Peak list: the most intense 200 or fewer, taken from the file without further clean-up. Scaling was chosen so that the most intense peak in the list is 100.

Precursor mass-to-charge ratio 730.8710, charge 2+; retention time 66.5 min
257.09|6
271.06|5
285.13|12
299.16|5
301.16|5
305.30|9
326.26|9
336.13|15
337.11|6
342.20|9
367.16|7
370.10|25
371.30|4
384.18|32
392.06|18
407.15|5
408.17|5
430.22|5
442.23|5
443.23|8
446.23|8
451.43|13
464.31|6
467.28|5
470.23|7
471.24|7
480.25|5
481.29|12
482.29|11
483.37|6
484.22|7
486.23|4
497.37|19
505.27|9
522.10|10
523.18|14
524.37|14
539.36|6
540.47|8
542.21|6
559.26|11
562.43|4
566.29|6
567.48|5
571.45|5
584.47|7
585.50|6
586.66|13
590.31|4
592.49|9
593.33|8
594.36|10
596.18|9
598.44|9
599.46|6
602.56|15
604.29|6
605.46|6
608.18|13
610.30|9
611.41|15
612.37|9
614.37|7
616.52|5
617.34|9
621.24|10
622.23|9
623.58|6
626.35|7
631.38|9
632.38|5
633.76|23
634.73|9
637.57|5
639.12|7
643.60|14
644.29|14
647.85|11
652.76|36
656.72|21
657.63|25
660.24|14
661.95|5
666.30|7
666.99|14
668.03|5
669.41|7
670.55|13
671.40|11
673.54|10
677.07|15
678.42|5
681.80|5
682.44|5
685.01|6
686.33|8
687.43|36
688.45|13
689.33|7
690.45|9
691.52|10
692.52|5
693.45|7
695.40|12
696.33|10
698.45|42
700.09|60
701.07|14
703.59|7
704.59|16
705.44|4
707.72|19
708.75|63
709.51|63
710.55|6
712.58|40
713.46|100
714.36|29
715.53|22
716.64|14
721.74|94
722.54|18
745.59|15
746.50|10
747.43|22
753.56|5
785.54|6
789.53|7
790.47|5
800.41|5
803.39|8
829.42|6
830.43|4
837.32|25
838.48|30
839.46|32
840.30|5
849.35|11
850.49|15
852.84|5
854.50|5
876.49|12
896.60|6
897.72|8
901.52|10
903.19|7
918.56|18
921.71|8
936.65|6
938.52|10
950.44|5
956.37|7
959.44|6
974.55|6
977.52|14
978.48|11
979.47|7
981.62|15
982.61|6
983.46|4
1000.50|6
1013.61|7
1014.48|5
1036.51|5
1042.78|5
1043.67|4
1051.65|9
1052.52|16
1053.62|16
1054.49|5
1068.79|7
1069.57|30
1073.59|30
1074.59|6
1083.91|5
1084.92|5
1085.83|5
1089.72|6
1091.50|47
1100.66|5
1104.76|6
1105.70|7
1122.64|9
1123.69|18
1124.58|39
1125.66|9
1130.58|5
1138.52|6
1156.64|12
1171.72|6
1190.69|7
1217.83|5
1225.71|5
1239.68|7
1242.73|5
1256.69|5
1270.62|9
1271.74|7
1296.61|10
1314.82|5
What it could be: {"[+43.0058]-INVNTENQISSAK": "fairly confident, 85%"}
PTMs: carbamylation on the N-terminus
Calculated mass: 1459.7267 Da
Error: +0.5 ppm
Backbone bonds with an ion: 9 of 12
Protein match: Probable fructose-bisphosphate aldolase (fbaA, P13243)
Location: 230-242
Species: Bacillus subtilis
Residues the ladder does not order: N7-Q8, S11-K13
Peak labels: 305.30 y3, 505.27 y5, 747.43 y7, 876.49 y8, 977.52 y9, 1091.50 y10, 1190.69 y11, 652.76 y12(2+), 370.10 b3, 484.22 b4, 956.37 b8, 1069.57 b9, 1156.64 b10, 1073.59 y10-H2O, 467.28 b4-NH3, 938.52 b8-H2O, 1052.52 b9-NH3, 1296.61 b12-H2O, 342.20 a3, 721.74 prec-H2O(2+), 978.48 y9 isotope

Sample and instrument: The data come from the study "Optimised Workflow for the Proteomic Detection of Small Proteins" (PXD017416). The analysed material came from Bacillus subtilis subsp. subtilis str. 168. The sample: strain: 168 trp+; material: cells; extract: Lys-C digest; method: LTQ Orbitrap Elite, CID. The technique used to fragment the peptides was CID. Expect fragment mass errors of up to 0.5 m/z.